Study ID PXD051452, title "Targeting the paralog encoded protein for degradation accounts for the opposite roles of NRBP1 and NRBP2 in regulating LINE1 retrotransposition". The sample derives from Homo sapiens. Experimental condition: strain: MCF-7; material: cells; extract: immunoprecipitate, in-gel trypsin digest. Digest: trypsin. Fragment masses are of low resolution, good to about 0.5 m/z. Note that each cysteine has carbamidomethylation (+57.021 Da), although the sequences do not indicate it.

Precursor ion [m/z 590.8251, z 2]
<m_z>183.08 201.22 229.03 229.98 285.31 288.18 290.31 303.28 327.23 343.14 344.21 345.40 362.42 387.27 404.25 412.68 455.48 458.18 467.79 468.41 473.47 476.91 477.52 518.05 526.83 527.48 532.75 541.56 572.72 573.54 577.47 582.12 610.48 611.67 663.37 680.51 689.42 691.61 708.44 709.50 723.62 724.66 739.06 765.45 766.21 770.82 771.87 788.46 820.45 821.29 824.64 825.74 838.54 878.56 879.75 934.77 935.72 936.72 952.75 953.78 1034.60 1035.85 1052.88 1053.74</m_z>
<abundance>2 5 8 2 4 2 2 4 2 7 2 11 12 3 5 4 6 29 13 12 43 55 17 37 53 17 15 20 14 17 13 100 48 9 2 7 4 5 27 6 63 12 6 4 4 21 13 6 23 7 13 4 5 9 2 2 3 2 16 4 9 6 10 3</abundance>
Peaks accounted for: 303.28 = y2, 473.47 = y4, 610.48 = y5, 723.62 = y6, 362.42 = y6 2+, 838.54 = y7, 952.75 = y8, 476.91 = y8 2+, 541.56 = y9 2+, 343.14 = b3, 458.18 = b4, 708.44 = b6, 765.45 = b7, 878.56 = b8, 1034.60 = b9, 518.05 = b9 2+, 285.31 = y2-H2O, 455.48 = y4-H2O, 934.77 = y8-H2O, 201.22 = a2, 680.51 = a6, 582.12 = precursor-H2O 2+, 611.67 = y5 M+1, 709.50 = b6 M+1, 724.66 = y6 M+1, 879.75 = b8 M+1, 953.78 = y8 M+1
Candidate peptides:
1) VENDIHGLRK - 0.99
PTMs: none
Backbone bonds with an ion: 9 of 9
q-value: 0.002
Protein: Keratin, type I cytoskeletal 18 (KRT18, P05783)
Species: Homo sapiens
Observed mass: 1179.636 Da
Specificity: one end was not made by the enzyme
Residues whose order the peaks leave open: none